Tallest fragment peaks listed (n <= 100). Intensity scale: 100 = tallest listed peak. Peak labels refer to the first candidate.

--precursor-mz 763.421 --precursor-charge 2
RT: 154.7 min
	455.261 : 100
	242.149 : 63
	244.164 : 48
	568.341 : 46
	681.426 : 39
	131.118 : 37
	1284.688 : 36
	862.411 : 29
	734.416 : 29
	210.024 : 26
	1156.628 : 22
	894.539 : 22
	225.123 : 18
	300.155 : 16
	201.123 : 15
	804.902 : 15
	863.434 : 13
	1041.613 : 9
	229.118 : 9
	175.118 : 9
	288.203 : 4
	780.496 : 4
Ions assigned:
mz,ion
244.164,y2
455.261,y4
568.341,y5
681.426,y6
780.496,y7
894.539,y8
1041.613,y9
1156.628,y10
1284.688,y11
242.149,b2
225.123,b2-NH3
Proposed peptide: LQQDFNVILPNPK
Conf.: very high
Elemental formula: C70H112N18O20 | Theoretical neutral mass: 1524.8300 Da | Explained intensity: 67% | Protein match: 2-ketoaldonate reductase / hydroxypyruvate/glyoxylate reductase (ghrB, Q88NF1) | Location: 19-31 | Taxon: Pseudomonas putida | Neutral mass: 1524.827 Da

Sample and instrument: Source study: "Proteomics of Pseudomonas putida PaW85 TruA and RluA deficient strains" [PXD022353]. Species sampled: Pseudomonas putida KT2440. Experimental condition: strain: PaW85 (KT2440 isogenic); material: whole cells; genotype: rluA deletion; medium: M9 glucose + casamino acids; time: mid-log phase. Proteolytic enzyme: trypsin. Note that the instrument was LTQ Orbitrap XL.